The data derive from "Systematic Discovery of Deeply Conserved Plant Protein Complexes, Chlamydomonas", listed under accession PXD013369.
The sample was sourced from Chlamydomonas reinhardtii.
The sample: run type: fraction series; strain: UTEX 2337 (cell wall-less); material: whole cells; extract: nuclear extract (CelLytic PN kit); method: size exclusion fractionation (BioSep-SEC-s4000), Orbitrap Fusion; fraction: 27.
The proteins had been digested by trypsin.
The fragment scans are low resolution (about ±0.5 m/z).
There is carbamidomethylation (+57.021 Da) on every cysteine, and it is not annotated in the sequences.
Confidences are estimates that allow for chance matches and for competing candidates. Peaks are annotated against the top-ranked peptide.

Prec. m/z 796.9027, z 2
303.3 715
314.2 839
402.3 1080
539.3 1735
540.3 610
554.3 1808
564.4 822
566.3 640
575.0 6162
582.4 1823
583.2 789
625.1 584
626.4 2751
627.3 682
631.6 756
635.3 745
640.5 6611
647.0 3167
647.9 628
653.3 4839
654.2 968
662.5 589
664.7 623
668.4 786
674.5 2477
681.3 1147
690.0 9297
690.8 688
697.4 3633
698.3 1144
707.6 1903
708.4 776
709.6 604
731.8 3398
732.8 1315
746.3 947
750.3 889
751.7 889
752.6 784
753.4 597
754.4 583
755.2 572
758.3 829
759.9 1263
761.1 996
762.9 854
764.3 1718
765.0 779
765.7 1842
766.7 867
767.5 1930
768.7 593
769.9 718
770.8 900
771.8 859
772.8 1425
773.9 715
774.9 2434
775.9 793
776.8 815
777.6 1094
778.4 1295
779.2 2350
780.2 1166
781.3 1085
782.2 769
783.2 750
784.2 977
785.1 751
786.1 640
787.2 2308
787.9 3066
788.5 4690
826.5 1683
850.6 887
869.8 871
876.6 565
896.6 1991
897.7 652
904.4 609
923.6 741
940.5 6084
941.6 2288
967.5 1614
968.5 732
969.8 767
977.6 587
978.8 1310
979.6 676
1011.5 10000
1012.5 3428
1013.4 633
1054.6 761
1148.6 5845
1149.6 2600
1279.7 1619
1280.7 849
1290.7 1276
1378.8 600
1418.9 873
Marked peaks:
m/z 303.3: y2
m/z 402.3: y3
m/z 539.3: y4
m/z 626.4: y5
m/z 697.4: y6
m/z 826.5: y7
m/z 940.5: y8
m/z 1011.5: y9
m/z 1148.6: y10
m/z 575.0: y10(2+)
m/z 1279.7: y11
m/z 640.5: y11(2+)
m/z 1378.8: y12
m/z 690.0: y12(2+)
m/z 314.2: b3
m/z 582.4: b5
m/z 653.3: b6
m/z 767.5: b7
m/z 896.6: b8
m/z 967.5: b9
m/z 1054.6: b10
m/z 1290.7: b12
m/z 1418.9: b13
m/z 564.4: b5-18
m/z 635.3: b6-18
m/z 750.3: b7-17
m/z 554.3: a5
m/z 787.9: p-18(2+)
m/z 540.3: y4 iso1
m/z 583.2: b5 iso1
m/z 627.3: y5 iso1
m/z 654.2: b6 iso1
m/z 698.3: y6 iso1
m/z 768.7: b7 iso1
m/z 897.7: b8 iso1
m/z 941.6: y8 iso1
m/z 968.5: b9 iso1
m/z 1012.5: y9 iso1
m/z 1149.6: y10 iso1
m/z 1280.7: y11 iso1
Peptide: TIVMHANEASHVQR [99%]
Modified residues: none
Bonds covered: 12 of 13
Protein: Eukaryotic translation initiation factor 3 subunit C (CHLRE_04g217550v5, A0A2K3DTD5)
Observed mass: 1591.791 Da